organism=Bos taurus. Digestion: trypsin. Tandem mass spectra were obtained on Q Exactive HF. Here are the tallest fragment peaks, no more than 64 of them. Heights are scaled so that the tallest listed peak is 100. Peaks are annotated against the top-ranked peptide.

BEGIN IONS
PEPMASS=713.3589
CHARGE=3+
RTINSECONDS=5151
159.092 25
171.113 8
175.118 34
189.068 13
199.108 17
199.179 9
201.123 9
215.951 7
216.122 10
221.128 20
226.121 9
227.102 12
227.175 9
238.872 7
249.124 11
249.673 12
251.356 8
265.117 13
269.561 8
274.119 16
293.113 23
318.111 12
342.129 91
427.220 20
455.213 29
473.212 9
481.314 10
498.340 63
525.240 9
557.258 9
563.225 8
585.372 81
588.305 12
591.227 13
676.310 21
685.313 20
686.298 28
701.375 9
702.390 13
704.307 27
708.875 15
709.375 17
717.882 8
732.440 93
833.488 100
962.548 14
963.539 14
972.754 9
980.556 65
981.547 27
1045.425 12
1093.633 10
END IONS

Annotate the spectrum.
159.092 imm. W; 175.118 y1; 189.068 b2; 199.108 int. PE-CO; 199.179 int. LL-CO; 221.128 int. FT-CO; 227.102 int. PE; 227.175 int. LL; 249.124 int. FT; 249.673 y4++; 274.119 int. SW; 318.111 b3; 342.129 int. PED; 455.213 int. IPED; 481.314 y4-NH3; 498.340 y4; 563.225 a5; 585.372 y5; 591.227 b5; 676.310 a6; 686.298 b6-H2O; 704.307 b6; 708.875 y12-H2O++; 709.375 y12-NH3++; 717.882 y12++; 732.440 y6; 833.488 y7; 962.548 y8-H2O; 963.539 y8-NH3; 980.556 y8; 1045.425 b9; 1093.633 y9

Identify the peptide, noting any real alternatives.
MGESWIPEDLFTFSPLLR
Confidence: firm, 99%

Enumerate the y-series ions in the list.
y1, y4, y5, y6, y7, y8, y9 and y12.

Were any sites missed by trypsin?
No, none.

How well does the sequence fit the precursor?
Expected m/z 713.3591; deviation -0.3 ppm.